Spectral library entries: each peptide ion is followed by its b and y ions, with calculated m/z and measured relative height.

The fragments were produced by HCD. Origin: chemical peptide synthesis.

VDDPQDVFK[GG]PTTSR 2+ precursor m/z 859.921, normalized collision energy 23
175.119   2 (y1); 262.151   4 (y2); 330.130   3 (b3); 363.199   3 (y3); 427.182   2 (b4);
464.246   2 (y4); 555.241   8 (b5); 561.299   83 (y5); 670.268   17 (b6); 695.360   100 (y11^2+);
752.873   37 (y12^2+); 769.336   35 (b7); 803.437   33 (y6); 810.387   7 (y13^2+); 916.405   17 (b8);
950.505   65 (y7); 1049.574   14 (y8); 1158.543   37 (b9); 1164.601   18 (y9); 1292.659   4 (y10);
1389.712   4 (y11)

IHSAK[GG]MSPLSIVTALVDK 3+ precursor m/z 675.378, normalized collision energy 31
147.113   19 (y1); 251.150   50 (b2); 262.140   17 (y2); 326.182   6 (b5^2+); 338.182   7 (b3);
361.208   12 (y3); 435.219   13 (b7^2+); 474.292   16 (y4); 483.745   15 (b8^2+); 540.287   26 (b9^2+);
545.329   20 (y5); 578.353   20 (y11^2+); 583.803   24 (b10^2+); 640.345   9 (b11^2+); 646.377   64 (y6);
651.357   13 (b5); 745.445   93 (y7); 782.398   12 (b6); 858.529   34 (y8); 869.430   39 (b7);
945.562   100 (y9); 1058.646   20 (y10); 1079.567   11 (b9); 1155.698   29 (y11); 1166.599   7 (b10);
1242.730   10 (y12)

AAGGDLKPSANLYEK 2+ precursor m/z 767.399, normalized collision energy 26
143.081   3 (b2); 147.113   15 (y1); 276.155   14 (y2); 372.151   21 (b5); 439.219   9 (y3);
485.235   36 (b6); 491.751   5 (b11^2+); 548.293   6 (b12^2+); 581.827   6 (y10^2+); 613.330   19 (b7);
639.340   7 (y11^2+); 667.851   3 (y12^2+); 696.362   24 (y13^2+); 731.880   6 (y14^2+); 921.468   100 (y8);
982.495   4 (b11); 1049.563   20 (y9); 1095.579   10 (b12); 1162.647   15 (y10); 1258.643   11 (b13);
1387.685   11 (b14)

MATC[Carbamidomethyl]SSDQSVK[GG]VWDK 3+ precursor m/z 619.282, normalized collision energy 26
147.113   29 (y1); 203.085   61 (b2); 262.140   38 (y2); 304.133   13 (b3); 395.216   10 (y5^2+);
444.751   8 (y6^2+); 448.219   51 (y3); 464.163   6 (b4); 488.267   10 (y7^2+); 547.287   54 (y4);
609.809   7 (y9^2+); 653.325   12 (y10^2+); 696.841   39 (y11^2+); 753.254   12 (b7); 776.857   52 (y12^2+);
789.425   93 (y5); 827.380   100 (y13^2+); 862.899   65 (y14^2+); 888.494   23 (y6); 975.526   51 (y7);
1218.611   9 (y9); 1305.643   8 (y10)

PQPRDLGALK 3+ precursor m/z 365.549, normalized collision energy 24
147.113   15 (y1); 226.119   19 (b2); 260.197   4 (y2); 297.653   3 (b5^2+); 354.195   2 (b6^2+);
382.706   2 (b7^2+); 388.255   3 (y4); 418.225   10 (b8^2+); 435.264   100 (y8^2+); 474.767   2 (b9^2+);
499.293   24 (y9^2+); 501.340   3 (y5); 616.366   2 (y6); 764.405   2 (b7); 835.442   13 (b8)

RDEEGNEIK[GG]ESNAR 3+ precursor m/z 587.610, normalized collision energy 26
175.119   5 (y1); 246.156   5 (y2); 272.135   2 (b2); 351.146   2 (b6^2+); 360.199   5 (y3);
401.178   4 (b3); 409.709   41 (y6^2+); 415.667   21 (b7^2+); 447.231   38 (y4); 466.251   28 (y7^2+);
472.209   3 (b8^2+); 530.221   8 (b4); 530.773   3 (y8^2+); 576.274   100 (y5); 593.278   22 (b9^2+);
616.305   3 (y10^2+); 657.800   7 (b10^2+); 701.285   27 (b6); 793.856   3 (b13^2+); 818.411   87 (y6);
830.328   89 (b7); 931.496   13 (y7); 943.412   54 (b8)

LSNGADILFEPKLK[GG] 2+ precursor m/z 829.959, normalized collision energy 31
201.123   4 (b2); 261.156   12 (y1); 315.166   2 (b3); 372.188   4 (b4); 374.240   14 (y2);
443.225   7 (b5); 502.335   6 (y3); 558.252   15 (b6); 599.388   100 (y4); 643.343   5 (b12^2+);
671.336   9 (b7); 728.430   23 (y5); 773.417   2 (y13^2+); 784.420   4 (b8); 875.499   52 (y6);
988.583   51 (y7); 1101.667   16 (y8); 1216.694   21 (y9); 1287.731   4 (y10); 1344.752   6 (y11)

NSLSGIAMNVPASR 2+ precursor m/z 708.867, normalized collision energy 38
175.119   40 (y1); 202.082   36 (b2); 262.151   6 (y2); 315.166   31 (b3); 333.188   4 (y3);
402.198   3 (b4); 430.241   74 (y4); 459.220   3 (b5); 529.309   15 (y5); 572.304   1 (b6);
643.341   27 (b7); 774.381   41 (b8); 845.430   100 (y8); 958.514   17 (y9); 1015.535   46 (y10);
1084.546   5 (b11); 1102.567   78 (y11); 1215.651   9 (y12)

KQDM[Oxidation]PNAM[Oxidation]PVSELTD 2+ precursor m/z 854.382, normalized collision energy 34
134.045   4 (y1); 235.092   71 (y2); 257.161   5 (b2); 348.177   10 (y3); 372.188   8 (b3);
401.182   28 (b7^2+); 474.699   35 (b8^2+); 519.223   22 (b4); 523.226   5 (b9^2+); 564.251   6 (y5);
572.760   16 (b10^2+); 616.276   6 (b5); 680.797   5 (b12^2+); 730.319   9 (b6); 760.372   15 (y7);
801.356   34 (b7); 948.391   100 (b8); 1144.513   17 (b10); 1360.587   6 (b12)

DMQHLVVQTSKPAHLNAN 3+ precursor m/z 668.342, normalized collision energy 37
133.061   56 (y1); 204.098   10 (y2); 247.075   15 (b2); 318.141   5 (y3); 362.676   4 (b6^2+);
375.133   12 (b3); 412.210   3 (b7^2+); 431.225   3 (y4); 512.192   75 (b4); 568.284   19 (y5);
625.276   97 (b5); 639.321   3 (y6); 718.372   13 (b13^2+); 724.345   100 (b6); 736.374   36 (y7);
786.901   17 (b14^2+); 823.413   48 (b7); 864.469   9 (y8); 951.501   16 (y9); 1052.548   11 (y10)

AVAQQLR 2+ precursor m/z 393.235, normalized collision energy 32
171.113   24 (b2); 175.119   19 (y1); 242.150   3 (b3); 272.664   2 (y4^2+); 288.203   5 (y2);
416.262   17 (y3); 544.320   20 (y4); 615.357   100 (y5); 714.426   2 (y6)